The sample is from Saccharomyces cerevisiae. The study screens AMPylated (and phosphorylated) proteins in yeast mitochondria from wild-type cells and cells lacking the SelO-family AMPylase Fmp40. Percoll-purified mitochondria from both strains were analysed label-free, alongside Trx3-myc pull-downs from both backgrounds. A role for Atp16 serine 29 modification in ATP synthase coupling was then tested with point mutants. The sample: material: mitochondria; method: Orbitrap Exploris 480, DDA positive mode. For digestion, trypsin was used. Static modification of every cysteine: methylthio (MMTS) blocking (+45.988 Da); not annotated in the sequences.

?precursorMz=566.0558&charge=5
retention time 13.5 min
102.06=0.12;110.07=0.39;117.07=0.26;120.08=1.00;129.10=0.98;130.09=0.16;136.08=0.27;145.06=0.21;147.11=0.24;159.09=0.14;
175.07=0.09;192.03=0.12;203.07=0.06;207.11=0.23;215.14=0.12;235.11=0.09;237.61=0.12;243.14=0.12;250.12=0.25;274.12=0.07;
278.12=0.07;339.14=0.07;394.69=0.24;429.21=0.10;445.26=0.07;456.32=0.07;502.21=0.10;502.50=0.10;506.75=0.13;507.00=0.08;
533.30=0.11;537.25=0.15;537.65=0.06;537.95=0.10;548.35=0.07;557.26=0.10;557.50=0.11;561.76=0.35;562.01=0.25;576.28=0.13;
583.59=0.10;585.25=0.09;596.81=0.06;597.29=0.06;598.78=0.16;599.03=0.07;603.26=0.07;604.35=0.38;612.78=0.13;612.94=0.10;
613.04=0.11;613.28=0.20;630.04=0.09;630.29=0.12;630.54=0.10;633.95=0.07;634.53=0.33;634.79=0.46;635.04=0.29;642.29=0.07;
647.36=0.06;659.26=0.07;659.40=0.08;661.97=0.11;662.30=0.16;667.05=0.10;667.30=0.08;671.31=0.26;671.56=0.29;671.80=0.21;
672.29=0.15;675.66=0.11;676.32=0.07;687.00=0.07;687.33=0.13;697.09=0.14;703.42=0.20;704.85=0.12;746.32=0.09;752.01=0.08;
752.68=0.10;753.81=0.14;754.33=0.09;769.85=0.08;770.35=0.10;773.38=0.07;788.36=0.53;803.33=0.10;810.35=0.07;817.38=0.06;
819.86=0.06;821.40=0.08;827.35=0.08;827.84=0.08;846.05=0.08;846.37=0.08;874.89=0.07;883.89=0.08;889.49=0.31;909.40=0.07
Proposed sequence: GSFSGHDDVHNQHSEYLKPDYHEK [0.90]
PTMs: none
Formula: C123H172N36O42
Calculated monoisotopic mass: 2825.2430 Da
Error: -0.1 ppm
Share of listed intensity explained: 35%
Bonds covered: 9 of 23
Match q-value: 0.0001
Protein match: Vacuolar cation-transporting ATPase YPK9 (YPK9, Q12697)
Position in protein: 264-287
Residues the ladder does not order: G1-S2, F3-H6, D7-Q12, S14-E15, Y16-K18, P19-D20, H22-E23
Identified fragments: immonium E = 102.06 | immonium H = 110.07 | a2 = 117.07 | immonium F = 120.08 | y1-18 = 129.10 | y1-17 = 130.09 | immonium Y = 136.08 | b2 = 145.06 | y1 = 147.11 | y3^2 = 207.11 | b3-18 = 274.12 | b6-18^2 = 278.12 | y6^2 = 394.69 | y22^5 = 537.25 | y4 = 576.28 | y9^2 = 596.81 | y11^2 = 704.85 | y18^3 = 752.01 | y6-18 = 770.35 | y12^2 = 773.38 | y6 = 788.36